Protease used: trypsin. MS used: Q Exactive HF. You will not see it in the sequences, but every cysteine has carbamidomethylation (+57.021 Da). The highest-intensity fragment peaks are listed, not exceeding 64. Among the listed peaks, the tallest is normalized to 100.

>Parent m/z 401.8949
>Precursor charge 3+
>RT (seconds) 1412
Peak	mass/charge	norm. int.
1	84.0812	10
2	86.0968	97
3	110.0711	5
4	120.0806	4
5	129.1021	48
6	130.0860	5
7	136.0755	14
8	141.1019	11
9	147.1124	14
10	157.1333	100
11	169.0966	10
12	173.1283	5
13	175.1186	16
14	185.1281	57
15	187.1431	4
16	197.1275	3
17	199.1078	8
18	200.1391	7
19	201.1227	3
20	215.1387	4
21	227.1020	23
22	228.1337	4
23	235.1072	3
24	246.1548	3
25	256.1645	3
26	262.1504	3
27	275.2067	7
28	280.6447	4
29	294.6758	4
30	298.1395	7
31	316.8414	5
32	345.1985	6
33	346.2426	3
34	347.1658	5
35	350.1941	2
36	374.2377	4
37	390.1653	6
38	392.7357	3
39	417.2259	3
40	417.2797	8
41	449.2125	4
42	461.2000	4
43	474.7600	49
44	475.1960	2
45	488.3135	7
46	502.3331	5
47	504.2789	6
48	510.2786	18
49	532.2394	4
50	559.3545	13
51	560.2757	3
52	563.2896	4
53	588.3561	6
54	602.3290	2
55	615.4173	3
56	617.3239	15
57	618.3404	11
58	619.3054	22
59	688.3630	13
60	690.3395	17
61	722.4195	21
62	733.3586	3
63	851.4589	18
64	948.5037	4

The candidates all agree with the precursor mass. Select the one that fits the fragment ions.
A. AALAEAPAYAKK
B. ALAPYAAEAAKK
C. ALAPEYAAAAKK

The answer is C, ALAPEYAAAAKK.

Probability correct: 99%
Assignments: {"y1": 147.1124, "y2": 275.2067, "y3": 346.2426, "y4": 417.2797, "y5": 488.3135, "y6": 559.3545, "y7": 722.4195, "y8": 851.4589, "y9": 948.5037, "y9^2": 474.7600, "y9^3": 316.8414, "y10^2": 510.2786, "b2": 185.1281, "b3": 256.1645, "y1-18": 129.1021, "y1-17": 130.0860, "y8-18^2": 417.2259, "a2": 157.1333, "internal AP-28": 141.1019, "internal AP": 169.0966, "internal PE-28": 199.1078, "internal AK": 200.1391, "internal PE": 227.1020, "internal YA": 235.1072, "internal APE": 298.1395, "internal PEY": 390.1653, "internal APEY": 461.2000, "internal PEYAA": 532.2394, "imm. K-17": 84.0812, "imm. L/I": 86.0968, "imm. Y": 136.0755}